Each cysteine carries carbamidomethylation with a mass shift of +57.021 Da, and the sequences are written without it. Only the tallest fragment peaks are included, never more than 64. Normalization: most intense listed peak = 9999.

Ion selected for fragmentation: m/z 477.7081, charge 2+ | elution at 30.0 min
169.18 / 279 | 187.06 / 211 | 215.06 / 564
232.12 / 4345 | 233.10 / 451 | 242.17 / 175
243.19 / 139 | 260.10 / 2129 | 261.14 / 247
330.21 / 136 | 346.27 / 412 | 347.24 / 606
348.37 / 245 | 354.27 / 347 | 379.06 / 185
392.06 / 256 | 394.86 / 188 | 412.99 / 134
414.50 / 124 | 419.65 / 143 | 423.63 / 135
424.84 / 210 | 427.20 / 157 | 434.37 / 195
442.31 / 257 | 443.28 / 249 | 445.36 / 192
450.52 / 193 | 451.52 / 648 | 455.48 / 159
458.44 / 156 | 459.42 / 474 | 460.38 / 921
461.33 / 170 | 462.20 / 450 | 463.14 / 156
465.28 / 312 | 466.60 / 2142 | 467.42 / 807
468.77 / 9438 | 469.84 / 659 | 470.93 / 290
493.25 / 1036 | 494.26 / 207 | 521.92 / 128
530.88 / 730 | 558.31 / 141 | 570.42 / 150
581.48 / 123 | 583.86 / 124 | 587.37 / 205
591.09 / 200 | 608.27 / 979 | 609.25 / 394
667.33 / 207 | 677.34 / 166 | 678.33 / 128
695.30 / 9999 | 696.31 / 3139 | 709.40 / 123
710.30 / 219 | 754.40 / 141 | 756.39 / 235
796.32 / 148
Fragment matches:
215.06	y2-NH3
232.12	y2 or a2
260.10	b2
346.27	y3
347.24	b3
462.20	b4
463.14	b4 13C
468.77	parent-H2O++
493.25	y4
494.26	y4 13C
608.27	y5
609.25	b5
695.30	y6
696.31	y6 13C
ID: CVSDFNGR 0.85; else CVSNFDGR 0.10
Calculated mass: 953.4025 Da
Cleavages seen: 4 of 7
Organism: Magallana gigas

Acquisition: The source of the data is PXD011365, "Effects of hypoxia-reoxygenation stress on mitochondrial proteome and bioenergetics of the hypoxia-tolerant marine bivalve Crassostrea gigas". Sample source (organism): Magallana gigas. Digestion protease: trypsin. Note that fragmentation was by CID. Fragment masses are of low resolution, good to about 0.5 m/z.